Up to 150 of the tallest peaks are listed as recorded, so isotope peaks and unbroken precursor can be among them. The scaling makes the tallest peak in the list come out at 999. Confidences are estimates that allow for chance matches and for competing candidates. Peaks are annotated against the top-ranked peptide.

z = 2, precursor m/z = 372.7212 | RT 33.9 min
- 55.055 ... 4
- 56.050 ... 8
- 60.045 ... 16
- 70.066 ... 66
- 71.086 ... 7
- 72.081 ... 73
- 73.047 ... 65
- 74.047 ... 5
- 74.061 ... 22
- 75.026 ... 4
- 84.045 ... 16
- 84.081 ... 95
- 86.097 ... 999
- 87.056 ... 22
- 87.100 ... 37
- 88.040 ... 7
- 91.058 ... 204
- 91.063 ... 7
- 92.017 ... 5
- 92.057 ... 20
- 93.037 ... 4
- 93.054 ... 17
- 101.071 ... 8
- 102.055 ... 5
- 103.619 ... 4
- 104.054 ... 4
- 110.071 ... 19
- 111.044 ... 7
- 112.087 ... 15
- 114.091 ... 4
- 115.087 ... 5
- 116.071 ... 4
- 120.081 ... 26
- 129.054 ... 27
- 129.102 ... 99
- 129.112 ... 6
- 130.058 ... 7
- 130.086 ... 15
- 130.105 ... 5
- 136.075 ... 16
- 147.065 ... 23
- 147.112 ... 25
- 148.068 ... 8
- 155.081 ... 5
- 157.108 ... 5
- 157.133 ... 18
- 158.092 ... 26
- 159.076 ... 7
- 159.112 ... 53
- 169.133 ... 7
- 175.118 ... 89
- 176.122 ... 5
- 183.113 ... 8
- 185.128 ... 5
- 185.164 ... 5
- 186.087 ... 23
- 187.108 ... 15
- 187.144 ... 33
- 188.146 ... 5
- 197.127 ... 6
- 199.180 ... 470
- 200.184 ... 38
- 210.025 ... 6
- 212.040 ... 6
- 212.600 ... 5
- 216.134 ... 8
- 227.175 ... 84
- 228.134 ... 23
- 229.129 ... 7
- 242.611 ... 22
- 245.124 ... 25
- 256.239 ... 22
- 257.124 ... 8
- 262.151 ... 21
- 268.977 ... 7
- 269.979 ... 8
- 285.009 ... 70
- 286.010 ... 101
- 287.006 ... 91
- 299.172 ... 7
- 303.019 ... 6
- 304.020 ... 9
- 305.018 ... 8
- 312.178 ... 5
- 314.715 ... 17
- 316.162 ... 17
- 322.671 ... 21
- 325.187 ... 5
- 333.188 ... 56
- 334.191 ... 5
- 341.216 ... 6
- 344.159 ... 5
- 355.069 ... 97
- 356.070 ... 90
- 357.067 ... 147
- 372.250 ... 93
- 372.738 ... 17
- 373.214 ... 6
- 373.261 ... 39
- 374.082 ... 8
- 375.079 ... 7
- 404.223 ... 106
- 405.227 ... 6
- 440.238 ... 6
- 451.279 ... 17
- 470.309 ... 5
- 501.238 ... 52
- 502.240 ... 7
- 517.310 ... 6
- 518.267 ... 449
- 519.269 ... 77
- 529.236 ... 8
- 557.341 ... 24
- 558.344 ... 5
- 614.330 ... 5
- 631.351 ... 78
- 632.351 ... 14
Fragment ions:
- 175.12: y1
- 262.15: y2
- 333.19: y3
- 404.22: y4
- 518.27: y5
- 631.35: y6
- 227.18: b2
- 341.22: b3
- 157.11: y1-H2O
- 158.09: y1-NH3
- 245.12: y2-NH3
- 316.16: y3-NH3
- 501.24: y5-NH3
- 614.33: y6-NH3
- 199.18: a2
- 159.08: AS internal
- 186.09: NA internal
- 228.13: LN internal
- 257.12: NAA internal
- 299.17: LNA internal
- 60.05: immonium S
- 86.10: immonium L/I
- 87.06: immonium N
- 112.09: immonium R-NH3
- 129.11: immonium R
- 87.10: immonium L/I iso1
- 176.12: y1 iso1
- 200.18: a2 iso1
- 334.19: y3 iso1
- 405.23: y4 iso1
- 502.24: y5-NH3 iso1
- 519.27: y5 iso1
- 632.35: y6 iso1
Interpretation: LLNAASR
Est. probability: 90%
Close rivals: LINAASR 10%
I/L variants: identical fragment masses.
Chemical formula: C31H57N11O10
Theoretical neutral mass: 743.4290 Da
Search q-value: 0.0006
Measured neutral mass: 743.428 Da

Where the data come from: Species sampled: Drosophila melanogaster. Conditions of this sample: material: whole larvae lysate; extract: anti-Myc immunoprecipitation. Proteins were proteolysed with trypsin. The instrument used was Q Exactive.